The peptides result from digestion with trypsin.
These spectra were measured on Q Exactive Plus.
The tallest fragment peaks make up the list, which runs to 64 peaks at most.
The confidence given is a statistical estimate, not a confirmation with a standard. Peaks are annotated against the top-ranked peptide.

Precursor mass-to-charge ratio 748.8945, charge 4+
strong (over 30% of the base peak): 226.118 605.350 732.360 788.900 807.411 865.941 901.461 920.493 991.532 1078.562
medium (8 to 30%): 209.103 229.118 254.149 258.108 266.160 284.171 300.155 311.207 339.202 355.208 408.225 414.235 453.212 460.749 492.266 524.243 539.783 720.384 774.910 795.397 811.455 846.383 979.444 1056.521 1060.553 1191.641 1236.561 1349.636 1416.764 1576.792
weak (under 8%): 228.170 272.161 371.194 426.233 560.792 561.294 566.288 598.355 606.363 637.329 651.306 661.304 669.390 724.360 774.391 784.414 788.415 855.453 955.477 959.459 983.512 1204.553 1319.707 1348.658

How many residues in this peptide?
30 residues in total.

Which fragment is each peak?
284.171 → y2
355.208 → y3
492.266 → y4
605.350 → y5
720.384 → y6
807.411 → y7
920.493 → y8
460.749 → y8 2+
991.532 → y9
1078.562 → y10
539.783 → y10 2+
1191.641 → y11
1319.707 → y13
1416.764 → y14
955.477 → y29 3+
228.170 → b2
414.235 → b4
598.355 → b6
669.390 → b7
784.414 → b8
855.453 → b9
983.512 → b11
560.792 → b12 2+
732.360 → b15 2+
1576.792 → b16
788.900 → b16 2+
865.941 → b18 2+
901.461 → b19 2+
266.160 → y2-H2O
1060.553 → y10-H2O
209.103 → internal-HA
226.118 → internal-PGA
229.118 → internal-LD
254.149 → internal-ALS-H2O
258.108 → internal-ADA
272.161 → internal-ALS
300.155 → internal-DAL
339.202 → internal-LPGA
371.194 → internal-ADAL
426.233 → internal-PGALS
453.212 → internal-SDLH
561.294 → b12 2+ isotope

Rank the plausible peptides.
* KVADALAN[Deamidated]AAGHLDDLPGALSALSDLHAHK [98%]

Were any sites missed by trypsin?
1, located after K1.

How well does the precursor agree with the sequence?
The error is +2.5 ppm, given a calculated m/z of 748.8926.